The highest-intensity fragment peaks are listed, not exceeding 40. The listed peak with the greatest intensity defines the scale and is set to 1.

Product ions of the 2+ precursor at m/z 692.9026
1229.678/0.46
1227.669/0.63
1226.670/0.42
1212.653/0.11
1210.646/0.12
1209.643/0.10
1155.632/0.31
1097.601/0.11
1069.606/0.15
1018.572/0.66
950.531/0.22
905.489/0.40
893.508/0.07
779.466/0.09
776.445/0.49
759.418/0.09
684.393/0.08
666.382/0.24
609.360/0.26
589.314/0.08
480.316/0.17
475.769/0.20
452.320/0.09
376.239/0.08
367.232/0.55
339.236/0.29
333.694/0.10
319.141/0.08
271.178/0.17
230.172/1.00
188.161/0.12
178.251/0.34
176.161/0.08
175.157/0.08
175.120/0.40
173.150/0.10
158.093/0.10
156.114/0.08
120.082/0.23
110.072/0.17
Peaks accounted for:
  110.072 immonium H
  120.082 immonium F
  158.093 y1-NH3
  175.120 y1
  230.172 cleaved tag
  271.178 y2-NH3
  319.141 int(NGF)
  339.236 a1
  367.232 b1
  452.320 a2
  475.769 b7++
  480.316 b2
  589.314 y5-NH3
  609.360 b3
  666.382 b4
  684.393 precursor-NH3++
  759.418 y7-NH3
  776.445 y7
  779.466 b5
  893.508 b6
  905.489 y8
  950.531 b7
  1018.572 y9
  1069.606 a8
  1097.601 b8
Putative IDs:
* (tmt)-HIEGINGFLR, 99%
Modifications: a TMT 6/10/11-plex tag on the N-terminus | Intensity explained: 67% | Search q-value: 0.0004 | Taxon: Desulfitobacterium hafniense | Precursor neutral mass: 1383.791 Da

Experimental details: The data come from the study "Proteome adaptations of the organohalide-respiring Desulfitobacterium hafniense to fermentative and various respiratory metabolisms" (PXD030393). This sample is of Desulfitobacterium hafniense DCB-2 origin. The sample: strain: DCB-2; material: cells; extract: OFF-Gel peptide fraction; fraction: 09. The digest was prepared with trypsin. Recorded with HCD fragmentation (instrument: Orbitrap Fusion Lumos).